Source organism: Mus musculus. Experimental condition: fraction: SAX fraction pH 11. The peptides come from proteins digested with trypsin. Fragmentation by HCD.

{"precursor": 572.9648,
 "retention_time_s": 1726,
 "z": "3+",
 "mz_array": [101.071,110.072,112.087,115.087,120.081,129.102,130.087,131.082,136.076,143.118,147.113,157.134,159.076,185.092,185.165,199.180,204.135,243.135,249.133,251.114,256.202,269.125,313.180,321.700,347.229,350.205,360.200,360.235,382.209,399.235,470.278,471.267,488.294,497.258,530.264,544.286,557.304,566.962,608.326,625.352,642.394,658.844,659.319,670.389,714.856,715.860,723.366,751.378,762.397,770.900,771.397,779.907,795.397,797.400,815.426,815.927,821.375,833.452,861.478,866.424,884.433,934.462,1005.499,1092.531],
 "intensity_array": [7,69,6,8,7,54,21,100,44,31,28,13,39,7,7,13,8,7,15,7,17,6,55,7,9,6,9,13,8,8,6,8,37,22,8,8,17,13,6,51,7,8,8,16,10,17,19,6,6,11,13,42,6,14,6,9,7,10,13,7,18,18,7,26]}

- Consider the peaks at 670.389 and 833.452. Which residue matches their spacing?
  Here the gap is 163.063, a match for tyrosine (Y) with its residue mass of 163.063.

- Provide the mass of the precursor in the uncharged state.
  Taking the proton mass 1.00728 off the m/z and then multiplying by 3 gives 1715.873 Da.

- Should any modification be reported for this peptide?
  No modifications to list.

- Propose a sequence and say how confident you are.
  SALERLYSGDHQRGK
How sure: almost certain

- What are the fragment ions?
  147.113: y_1
204.135: y_2
360.235: y_3
488.294: y_4
625.352: y_5
313.180: y_5^2
797.400: y_7
884.433: y_8
658.844: y_11^2
723.366: y_12^2
779.907: y_13^2
815.426: y_14^2
159.076: b_2
557.304: b_5
670.389: b_6
833.452: b_7
1092.531: b_10
129.102: y_1-18
130.087: y_1-17
471.267: y_4-17
608.326: y_5-17
866.424: y_8-18
714.856: y_12-17^2
770.900: y_13-18^2
771.397: y_13-17^2
131.082: a_2
642.394: a_6
566.962: p-18^3
243.135: internal-LE
399.235: internal-LER
101.071: imm. Q
110.072: imm. H
112.087: imm. R-17
136.076: imm. Y
815.927: y_14^2 M+1

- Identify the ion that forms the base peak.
  At m/z 131.082: a_2, corresponding to the first 2 residues (SA), charge 1+, minus CO.

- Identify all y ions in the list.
  y1, y2, y3, y4, y5, y7, y8, y11, y12, y13 and y14.

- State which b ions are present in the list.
  b2, b5, b6, b7 and b10.